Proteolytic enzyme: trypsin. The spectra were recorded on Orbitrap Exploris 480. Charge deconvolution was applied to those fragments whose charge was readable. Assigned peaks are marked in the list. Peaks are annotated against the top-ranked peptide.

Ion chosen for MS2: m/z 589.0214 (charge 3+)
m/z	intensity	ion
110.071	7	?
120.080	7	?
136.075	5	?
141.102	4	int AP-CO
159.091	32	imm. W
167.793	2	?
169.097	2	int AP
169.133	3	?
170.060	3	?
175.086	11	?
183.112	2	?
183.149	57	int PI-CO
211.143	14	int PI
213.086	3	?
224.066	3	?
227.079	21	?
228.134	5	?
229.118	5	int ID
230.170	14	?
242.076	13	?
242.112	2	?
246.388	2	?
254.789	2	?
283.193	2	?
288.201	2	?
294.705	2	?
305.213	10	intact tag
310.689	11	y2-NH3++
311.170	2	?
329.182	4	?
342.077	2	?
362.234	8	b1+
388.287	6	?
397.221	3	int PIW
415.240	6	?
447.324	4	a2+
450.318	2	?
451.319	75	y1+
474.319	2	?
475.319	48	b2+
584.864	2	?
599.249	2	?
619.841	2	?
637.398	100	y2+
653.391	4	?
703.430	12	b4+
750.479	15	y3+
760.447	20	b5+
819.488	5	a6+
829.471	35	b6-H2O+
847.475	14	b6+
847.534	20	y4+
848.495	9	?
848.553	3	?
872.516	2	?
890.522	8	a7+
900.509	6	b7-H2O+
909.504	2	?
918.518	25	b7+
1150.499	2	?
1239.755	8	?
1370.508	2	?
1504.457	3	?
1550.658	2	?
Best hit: [+304.2071]-GIIDGSAPIWK[+304.2071]
Chance of being right: 0.99
Other candidates: none
PTMs: a TMTpro tag on the N-terminus and a TMTpro tag on K11 | Calculated mass: 1764.0431 Da | Matched intensity: 75% | Backbone bonds with an ion: 9 of 10 | Measured neutral mass: 1764.042 Da | Order not fixed by the main ion series: I3-D4